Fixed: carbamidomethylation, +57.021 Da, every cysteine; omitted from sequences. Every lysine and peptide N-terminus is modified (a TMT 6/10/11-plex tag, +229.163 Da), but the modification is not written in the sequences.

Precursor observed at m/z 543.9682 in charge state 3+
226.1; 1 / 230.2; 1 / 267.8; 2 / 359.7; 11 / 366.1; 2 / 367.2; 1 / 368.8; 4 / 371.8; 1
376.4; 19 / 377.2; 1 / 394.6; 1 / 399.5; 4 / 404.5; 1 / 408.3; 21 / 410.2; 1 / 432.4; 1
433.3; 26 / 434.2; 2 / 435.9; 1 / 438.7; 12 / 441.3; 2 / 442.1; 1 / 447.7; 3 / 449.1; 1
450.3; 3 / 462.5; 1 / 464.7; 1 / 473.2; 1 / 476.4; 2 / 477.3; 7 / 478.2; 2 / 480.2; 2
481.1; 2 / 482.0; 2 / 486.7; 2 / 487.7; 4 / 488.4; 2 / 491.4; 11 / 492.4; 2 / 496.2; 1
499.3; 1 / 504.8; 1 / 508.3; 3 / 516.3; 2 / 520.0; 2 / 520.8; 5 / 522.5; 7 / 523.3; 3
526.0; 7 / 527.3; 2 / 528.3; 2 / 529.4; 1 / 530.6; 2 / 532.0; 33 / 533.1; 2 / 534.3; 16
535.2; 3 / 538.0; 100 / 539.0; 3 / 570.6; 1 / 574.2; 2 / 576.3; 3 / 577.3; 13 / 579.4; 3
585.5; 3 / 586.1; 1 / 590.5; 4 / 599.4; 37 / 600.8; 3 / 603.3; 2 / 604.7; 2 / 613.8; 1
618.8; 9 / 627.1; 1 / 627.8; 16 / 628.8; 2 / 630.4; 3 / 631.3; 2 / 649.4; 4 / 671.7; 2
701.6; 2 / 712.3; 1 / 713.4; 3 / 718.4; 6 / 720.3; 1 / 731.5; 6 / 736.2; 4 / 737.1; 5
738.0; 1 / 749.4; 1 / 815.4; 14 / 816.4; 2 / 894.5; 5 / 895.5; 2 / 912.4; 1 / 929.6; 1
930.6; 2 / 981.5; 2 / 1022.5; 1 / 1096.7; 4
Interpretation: LGVMTYSDTGK, 99%
PTMs: only the fixed ones | Chemical formula: C66[13C]8H122N14[15N]2O22S | Precursor error: -1.3 ppm | Share of listed intensity explained: 56% | Bond coverage: 7 of 10 | Species: Homo sapiens | Measured neutral mass: 1628.883 Da
Assignments: 359.7 -> y(5)-H2O 2+, 368.8 -> y(5) 2+, 376.4 -> y(1), 377.2 -> y(1) isotope, 433.3 -> y(2), 434.2 -> y(2) isotope, 438.7 -> b(6)-H2O 2+, 441.3 -> y(6)-H2O 2+, 450.3 -> y(6) 2+, 491.4 -> b(7) 2+, 516.3 -> y(3)-H2O, 534.3 -> y(3), 535.2 -> y(3) isotope, 538.0 -> parent-H2O 3+, 599.4 -> b(9) 2+, 618.8 -> b(10)-H2O 2+, 627.8 -> b(10) 2+, 630.4 -> b(4), 649.4 -> y(4), 713.4 -> b(5)-H2O, 731.5 -> b(5), 894.5 -> b(6), 895.5 -> b(6) isotope, 981.5 -> b(7), 1096.7 -> b(8)

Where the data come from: Sample: Homo sapiens. The sample: fraction: 18. The protein sample was treated with trypsin for digestion. Instrument and fragmentation method: Orbitrap Fusion Lumos, CID. Low-resolution MS/MS; allow 0.5 m/z on fragment masses.